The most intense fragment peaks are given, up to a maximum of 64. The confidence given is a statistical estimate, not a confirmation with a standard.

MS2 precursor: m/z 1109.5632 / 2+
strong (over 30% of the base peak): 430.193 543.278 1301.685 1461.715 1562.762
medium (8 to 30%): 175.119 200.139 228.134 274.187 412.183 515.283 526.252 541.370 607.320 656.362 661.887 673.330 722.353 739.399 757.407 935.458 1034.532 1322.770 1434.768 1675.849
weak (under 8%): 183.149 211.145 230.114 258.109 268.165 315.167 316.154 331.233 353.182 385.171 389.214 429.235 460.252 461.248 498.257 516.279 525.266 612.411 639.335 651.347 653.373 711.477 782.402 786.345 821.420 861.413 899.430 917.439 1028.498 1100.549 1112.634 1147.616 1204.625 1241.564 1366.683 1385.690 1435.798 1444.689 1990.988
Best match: (+57.02)-GISDIITC(+57.02)PGLVNVDFADVR
Match confidence: more likely than not
Other contenders: none
What each peak is:
| m/z | ion |
|---|---|
| 175.119 | y1 |
| 200.139 | a2 |
| 228.134 | b2 |
| 268.165 | PGL internal |
| 274.187 | y2 |
| 315.167 | b3 |
| 389.214 | y3 |
| 412.183 | b4-H2O |
| 429.235 | ISDI internal |
| 430.193 | b4 |
| 460.252 | y4 |
| 515.283 | a5 |
| 525.266 | b5-H2O |
| 543.278 | b5 |
| 607.320 | y5 |
| 651.347 | y12++ |
| 656.362 | b6 |
| 722.353 | y6 |
| 739.399 | b7-H2O |
| 757.407 | b7 |
| 821.420 | y7 |
| 899.430 | b8-H2O |
| 917.439 | b8 |
| 935.458 | y8 |
| 1034.532 | y9 |
| 1100.549 | prec-H2O++ |
| 1147.616 | y10 |
| 1204.625 | y11 |
| 1301.685 | y12 |
| 1444.689 | y13-NH3 |
| 1461.715 | y13 |
| 1562.762 | y14 |
| 1675.849 | y15 |
| 1990.988 | y18 |

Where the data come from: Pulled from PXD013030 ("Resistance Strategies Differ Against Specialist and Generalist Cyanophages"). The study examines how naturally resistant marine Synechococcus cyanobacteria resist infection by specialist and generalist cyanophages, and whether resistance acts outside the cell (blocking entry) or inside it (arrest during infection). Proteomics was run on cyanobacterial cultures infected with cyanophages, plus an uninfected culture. Experimental condition: organism: Synechococcus; treatment: cyanophage infection. Protein digestion was performed with trypsin. Instrument = Q Exactive; fragmentation = HCD.